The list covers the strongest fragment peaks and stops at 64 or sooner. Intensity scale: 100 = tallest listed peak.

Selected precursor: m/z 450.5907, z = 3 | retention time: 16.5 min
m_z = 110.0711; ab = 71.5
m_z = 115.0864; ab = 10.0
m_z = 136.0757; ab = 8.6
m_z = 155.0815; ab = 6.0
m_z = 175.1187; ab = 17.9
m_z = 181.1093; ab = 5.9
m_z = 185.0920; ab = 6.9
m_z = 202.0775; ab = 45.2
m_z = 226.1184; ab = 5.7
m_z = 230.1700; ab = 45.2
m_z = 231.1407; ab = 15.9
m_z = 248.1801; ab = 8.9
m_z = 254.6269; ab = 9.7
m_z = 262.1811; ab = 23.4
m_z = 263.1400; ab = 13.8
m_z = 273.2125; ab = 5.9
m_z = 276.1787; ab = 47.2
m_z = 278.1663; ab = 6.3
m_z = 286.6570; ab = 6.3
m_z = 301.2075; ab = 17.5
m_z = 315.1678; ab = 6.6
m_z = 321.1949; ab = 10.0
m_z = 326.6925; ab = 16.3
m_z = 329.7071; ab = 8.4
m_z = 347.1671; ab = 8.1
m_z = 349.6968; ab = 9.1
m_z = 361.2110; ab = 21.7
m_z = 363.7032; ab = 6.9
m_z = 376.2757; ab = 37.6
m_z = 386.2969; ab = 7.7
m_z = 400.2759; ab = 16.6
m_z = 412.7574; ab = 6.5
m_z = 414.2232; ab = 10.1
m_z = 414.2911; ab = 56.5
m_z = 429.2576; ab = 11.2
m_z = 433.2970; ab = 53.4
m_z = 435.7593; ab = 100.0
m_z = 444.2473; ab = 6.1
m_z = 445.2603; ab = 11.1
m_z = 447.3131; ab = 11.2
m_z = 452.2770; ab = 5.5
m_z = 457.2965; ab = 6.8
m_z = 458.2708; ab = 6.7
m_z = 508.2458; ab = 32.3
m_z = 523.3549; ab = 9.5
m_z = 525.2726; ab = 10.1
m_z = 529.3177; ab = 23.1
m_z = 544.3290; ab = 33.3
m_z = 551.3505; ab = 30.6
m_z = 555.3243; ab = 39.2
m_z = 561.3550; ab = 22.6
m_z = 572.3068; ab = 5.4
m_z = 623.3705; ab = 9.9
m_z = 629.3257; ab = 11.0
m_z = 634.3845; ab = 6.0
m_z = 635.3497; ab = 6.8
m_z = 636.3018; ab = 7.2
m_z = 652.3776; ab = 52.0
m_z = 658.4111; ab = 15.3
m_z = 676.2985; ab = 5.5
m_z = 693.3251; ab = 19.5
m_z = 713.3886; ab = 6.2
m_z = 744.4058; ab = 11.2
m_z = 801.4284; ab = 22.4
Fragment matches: 110.07 (immonium H) | 175.12 (y1) | 230.17 (intact tag) | 273.21 (a1) | 276.18 (b3++) | 278.17 (y5++) | 301.21 (b1) | 326.69 (y6++) | 349.70 (b4++) | 386.30 (a2) | 414.29 (b2) | 429.26 (parent-CH4SO+++) | 458.27 (y4) | 523.35 (a3) | 551.35 (b3) | 555.32 (y5) | 634.38 (b4-CH4SO) | 635.35 (y6-NH3) | 652.38 (y6)
Top hit: [TMT6plex]-ALHM[Oxidation]PPSPVR
Match confidence: 0.99
PTMs: a TMT 6/10/11-plex tag on the N-terminus and oxidation on M4
Elemental formula: C57[13C]4H101N16[15N]O15S
Theoretical neutral mass: 1348.7488 Da
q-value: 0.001
Order taken from the database: S7-V9

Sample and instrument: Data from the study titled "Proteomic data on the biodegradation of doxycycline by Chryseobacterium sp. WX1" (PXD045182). This sample is of Chryseobacterium sp. P567 origin. Experimental condition: strain: WX1; material: cells; time: 24 h; medium: doxycycline degradation medium. Protease: trypsin. Which instrument and fragmentation? Orbitrap Exploris 480 and HCD.